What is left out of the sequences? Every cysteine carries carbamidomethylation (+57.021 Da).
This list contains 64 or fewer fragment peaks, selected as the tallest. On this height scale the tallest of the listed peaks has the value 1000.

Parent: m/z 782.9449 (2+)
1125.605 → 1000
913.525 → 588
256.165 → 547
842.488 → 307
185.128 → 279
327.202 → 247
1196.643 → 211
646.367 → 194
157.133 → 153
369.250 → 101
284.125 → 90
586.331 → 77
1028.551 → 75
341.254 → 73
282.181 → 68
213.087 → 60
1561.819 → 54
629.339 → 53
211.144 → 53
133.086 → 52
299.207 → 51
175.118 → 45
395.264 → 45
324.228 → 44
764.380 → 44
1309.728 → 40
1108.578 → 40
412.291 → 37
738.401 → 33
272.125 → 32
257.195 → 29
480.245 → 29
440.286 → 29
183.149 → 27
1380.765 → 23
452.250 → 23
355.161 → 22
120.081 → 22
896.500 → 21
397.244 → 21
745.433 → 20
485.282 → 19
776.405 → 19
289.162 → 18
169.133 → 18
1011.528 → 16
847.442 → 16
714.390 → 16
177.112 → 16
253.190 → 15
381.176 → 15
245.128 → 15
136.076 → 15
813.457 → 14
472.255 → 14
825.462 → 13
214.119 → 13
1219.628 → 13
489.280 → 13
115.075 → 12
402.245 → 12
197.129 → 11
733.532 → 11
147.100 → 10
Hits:
1. AIALAPDAPVPFLNR	0.99
Modified residues: none
Molecular formula: C73H117N19O19
Theoretical neutral mass: 1563.8773 Da
Error: -1.3 ppm
Share of listed intensity explained: 80%
Bonds covered: 12 of 14
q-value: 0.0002
Protein: Uncharacterized protein (LOC112293384, A0A2K1L0J5)
Order taken from the database: A1-I2, P11-F12
Explained peaks:
mz,ion
175.118,y1
289.162,y2
402.245,y3
646.367,y5
745.433,y6
842.488,y7
913.525,y8
1028.551,y9
1125.605,y10
1196.643,y11
1309.728,y12
1380.765,y13
185.128,b2
256.165,b3
369.250,b4
440.286,b5
629.339,y5-NH3
825.462,y7-NH3
896.500,y8-NH3
1011.528,y9-NH3
1108.578,y10-NH3
157.133,a2
341.254,a4
412.291,a5
169.133,PV-CO internal
197.129,PV internal
213.087,PD internal
245.128,PF internal
282.181,LAP internal
284.125,APD internal
355.161,APDA internal
381.176,PDAP internal
472.255,PFLN internal
480.245,PDAPV internal
120.081,immonium F

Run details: Sample details: organism: Physcomitrella patens. Enzyme used for proteolysis: trypsin. The measurements were made on Q Exactive.